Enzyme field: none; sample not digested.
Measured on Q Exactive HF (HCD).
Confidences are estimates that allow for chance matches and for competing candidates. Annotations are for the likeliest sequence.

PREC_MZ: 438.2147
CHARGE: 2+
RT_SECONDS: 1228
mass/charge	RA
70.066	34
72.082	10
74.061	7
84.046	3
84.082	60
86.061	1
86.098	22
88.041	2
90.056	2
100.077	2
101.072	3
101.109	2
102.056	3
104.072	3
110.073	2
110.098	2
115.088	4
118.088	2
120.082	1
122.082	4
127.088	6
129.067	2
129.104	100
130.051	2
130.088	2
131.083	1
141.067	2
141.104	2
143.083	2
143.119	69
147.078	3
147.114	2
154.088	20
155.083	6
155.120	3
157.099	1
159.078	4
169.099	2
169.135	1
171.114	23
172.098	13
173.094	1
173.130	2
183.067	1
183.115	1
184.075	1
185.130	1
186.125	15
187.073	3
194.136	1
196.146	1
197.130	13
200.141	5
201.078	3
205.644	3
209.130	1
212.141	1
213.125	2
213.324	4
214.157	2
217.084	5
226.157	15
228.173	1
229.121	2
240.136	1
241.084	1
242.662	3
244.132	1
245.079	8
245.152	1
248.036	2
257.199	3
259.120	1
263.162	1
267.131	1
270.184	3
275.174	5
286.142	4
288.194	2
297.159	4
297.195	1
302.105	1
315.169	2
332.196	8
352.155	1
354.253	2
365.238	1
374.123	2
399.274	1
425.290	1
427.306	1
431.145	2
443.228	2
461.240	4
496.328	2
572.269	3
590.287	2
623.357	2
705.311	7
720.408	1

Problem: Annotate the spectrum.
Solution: y1 at 90.056, y2 at 147.078, y3 at 275.174, y4 at 332.196, y5 at 461.240, y6 at 590.287, y7 at 705.311, b2 at 171.114, b3 at 286.142, y2-H2O at 129.067, y4-NH3 at 315.169, y5-H2O at 443.228, y6-H2O at 572.269, a2 at 143.119, int DEE at 374.123, int DEEG at 431.145, imm E-H2O at 84.046, imm K-NH3 at 84.082, imm L/I at 86.098, imm D at 88.041, imm K at 101.109, imm E at 102.056

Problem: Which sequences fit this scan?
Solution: GLDEEGKGA 0.99

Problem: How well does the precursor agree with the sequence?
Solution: The expected m/z is 438.2089, making the error +13.3 ppm.

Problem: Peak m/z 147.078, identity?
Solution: mz=147.078; ion=y2; description=the last 2 residues (GA), charge 1+

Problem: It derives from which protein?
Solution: Proteasome subunit beta type-1 (PSMB1, P20618), residues 140 to 148.